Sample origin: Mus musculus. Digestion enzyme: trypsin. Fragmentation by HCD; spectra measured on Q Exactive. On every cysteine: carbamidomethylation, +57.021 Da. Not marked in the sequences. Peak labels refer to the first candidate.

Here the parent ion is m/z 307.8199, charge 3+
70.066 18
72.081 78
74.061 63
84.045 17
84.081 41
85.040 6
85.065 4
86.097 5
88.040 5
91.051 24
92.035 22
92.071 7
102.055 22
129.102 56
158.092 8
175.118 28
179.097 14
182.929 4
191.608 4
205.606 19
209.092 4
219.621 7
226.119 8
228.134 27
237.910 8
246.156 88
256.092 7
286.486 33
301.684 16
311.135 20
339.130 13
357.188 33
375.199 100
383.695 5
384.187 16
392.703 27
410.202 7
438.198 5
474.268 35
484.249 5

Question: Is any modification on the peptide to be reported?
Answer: Yes, oxidation on M1.

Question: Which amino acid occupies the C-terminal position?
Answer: Arginine, written R.

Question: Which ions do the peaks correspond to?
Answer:
- 72.081: imm V
- 84.045: imm E-H2O
- 84.081: imm K-NH3
- 88.040: imm D
- 102.055: imm E
- 158.092: y1-NH3
- 175.118: y1
- 179.097: y3-H2O++
- 246.156: y2
- 256.092: b3-CH4SO
- 286.486: prec-CH4SO+++
- 301.684: y5++
- 357.188: y3-H2O
- 375.199: y3
- 384.187: b4-CH4SO
- 474.268: y4

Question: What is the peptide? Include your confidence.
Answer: M[Oxidation]GDKVEAR 99%

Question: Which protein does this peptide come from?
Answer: Pyruvate carboxylase, mitochondrial (Pc, Q05920), residues 149 to 156; it is shared, with other genes numbering 1.

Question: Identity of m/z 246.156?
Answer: The ion at m/z 246.156 is y2, corresponding to the last 2 residues (AR), charge 1+.

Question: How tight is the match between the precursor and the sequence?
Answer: Using the theoretical m/z of 307.8201, one obtains an error of -0.8 ppm.

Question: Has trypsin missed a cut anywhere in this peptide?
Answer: 1 in total, after K4.